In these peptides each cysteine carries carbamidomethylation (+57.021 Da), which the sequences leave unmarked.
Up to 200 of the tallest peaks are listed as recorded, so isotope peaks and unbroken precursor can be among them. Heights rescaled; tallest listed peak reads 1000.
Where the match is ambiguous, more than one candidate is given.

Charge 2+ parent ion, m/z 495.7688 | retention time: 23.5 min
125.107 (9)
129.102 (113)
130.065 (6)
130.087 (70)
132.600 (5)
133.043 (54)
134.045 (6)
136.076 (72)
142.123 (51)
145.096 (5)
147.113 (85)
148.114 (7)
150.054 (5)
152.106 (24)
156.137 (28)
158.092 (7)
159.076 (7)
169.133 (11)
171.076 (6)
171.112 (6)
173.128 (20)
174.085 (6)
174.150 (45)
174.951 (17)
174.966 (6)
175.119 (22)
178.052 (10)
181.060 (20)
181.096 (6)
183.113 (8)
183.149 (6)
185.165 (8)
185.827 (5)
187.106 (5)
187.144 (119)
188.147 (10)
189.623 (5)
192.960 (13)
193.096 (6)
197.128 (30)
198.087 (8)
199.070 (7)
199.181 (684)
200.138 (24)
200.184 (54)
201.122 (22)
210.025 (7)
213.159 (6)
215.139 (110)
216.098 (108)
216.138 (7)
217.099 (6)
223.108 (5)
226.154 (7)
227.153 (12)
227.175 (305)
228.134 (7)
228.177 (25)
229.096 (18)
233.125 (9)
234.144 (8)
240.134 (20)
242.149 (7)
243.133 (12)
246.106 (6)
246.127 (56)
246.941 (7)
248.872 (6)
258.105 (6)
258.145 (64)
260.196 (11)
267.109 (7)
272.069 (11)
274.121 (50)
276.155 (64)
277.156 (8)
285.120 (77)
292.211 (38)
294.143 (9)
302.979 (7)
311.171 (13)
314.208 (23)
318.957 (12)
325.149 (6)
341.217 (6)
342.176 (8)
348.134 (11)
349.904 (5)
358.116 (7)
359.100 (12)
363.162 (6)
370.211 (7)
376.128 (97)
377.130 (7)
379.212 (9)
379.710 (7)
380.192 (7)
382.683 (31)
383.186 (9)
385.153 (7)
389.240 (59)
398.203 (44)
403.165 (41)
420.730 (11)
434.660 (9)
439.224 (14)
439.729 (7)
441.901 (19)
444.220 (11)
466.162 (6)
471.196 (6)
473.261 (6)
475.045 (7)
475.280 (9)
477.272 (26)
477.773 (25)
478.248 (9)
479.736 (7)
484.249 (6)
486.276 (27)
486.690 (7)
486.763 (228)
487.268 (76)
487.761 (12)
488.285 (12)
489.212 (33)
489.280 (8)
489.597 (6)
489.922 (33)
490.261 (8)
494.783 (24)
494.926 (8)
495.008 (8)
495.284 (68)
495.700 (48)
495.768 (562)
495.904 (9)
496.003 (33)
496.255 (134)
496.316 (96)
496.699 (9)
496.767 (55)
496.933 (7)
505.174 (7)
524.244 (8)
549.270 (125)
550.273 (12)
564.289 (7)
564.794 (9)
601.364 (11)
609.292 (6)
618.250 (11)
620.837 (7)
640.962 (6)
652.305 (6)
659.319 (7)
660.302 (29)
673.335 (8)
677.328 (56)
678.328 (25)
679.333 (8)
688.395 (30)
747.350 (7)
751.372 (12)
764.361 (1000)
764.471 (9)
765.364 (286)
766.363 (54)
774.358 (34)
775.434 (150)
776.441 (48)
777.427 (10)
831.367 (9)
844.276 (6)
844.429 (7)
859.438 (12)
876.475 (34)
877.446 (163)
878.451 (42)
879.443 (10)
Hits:
1) LLSQCLEK (secure)
Formula: C42H75N11O14S
Calculated monoisotopic mass: 989.5216 Da
Precursor error: +1.5 ppm
Bond coverage: 7 of 7
Source protein: H/ACA ribonucleoprotein complex subunit 2 (nola2, Q54H53)
Protein's organism: Dictyostelium discoideum
Order not fixed by the main ion series: none
Peak annotations: 147.113 y1 | 276.155 y2 | 389.240 y3 | 549.270 y4 | 677.328 y5 | 764.361 y6 | 382.683 y6++ | 877.446 y7 | 439.224 y7++ | 227.175 b2 | 314.208 b3 | 844.429 b7 | 129.102 y1-H2O | 130.087 y1-NH3 | 258.145 y2-H2O | 659.319 y5-H2O | 660.302 y5-NH3 | 859.438 y7-H2O | 199.181 a2 | 486.763 precursor-H2O++ | 495.768 precursor++ | 173.128 internal-LS-CO | 183.113 internal-LS-H2O | 198.087 internal-SQ-H2O | 201.122 internal-LS | 215.139 internal-LE-CO | 216.098 internal-SQ | 243.133 internal-LE | 246.127 internal-CL-CO | 274.121 internal-CL | 358.116 internal-SQC-H2O | 376.128 internal-SQC | 385.153 internal-CLE-H2O | 403.165 internal-CLE | 489.212 internal-LSQC | 133.043 immonium C(cam) | 134.045 immonium C(cam) M+1 | 200.184 a2 M+1 | 217.099 internal-SQ M+1 | 228.177 b2 M+1 | 277.156 y2 M+1 | 377.130 internal-SQC M+1 | 383.186 y6++ M+1 | 439.729 y7++ M+1 | 487.268 precursor-H2O++ M+1 | 550.273 y4 M+1 | 678.328 y5 M+1 | 679.333 y5 M+2 | 765.364 y6 M+1 | 766.363 y6 M+2 | 878.451 y7 M+1

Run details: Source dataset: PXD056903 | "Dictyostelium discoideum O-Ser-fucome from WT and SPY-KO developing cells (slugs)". The sample is from Dictyostelium discoideum. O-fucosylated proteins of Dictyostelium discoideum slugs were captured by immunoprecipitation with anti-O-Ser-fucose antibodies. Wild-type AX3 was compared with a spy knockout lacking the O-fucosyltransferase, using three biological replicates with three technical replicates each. Sample conditions: strain: AX3; genotype: wild type; treatment: immunoprecipitation with anti-O-Ser-fucose antibody; extract: anti-FOS immunoprecipitate. Protein digestion was performed with trypsin. Acquisition details: instrument Q Exactive Plus, fragmentation HCD.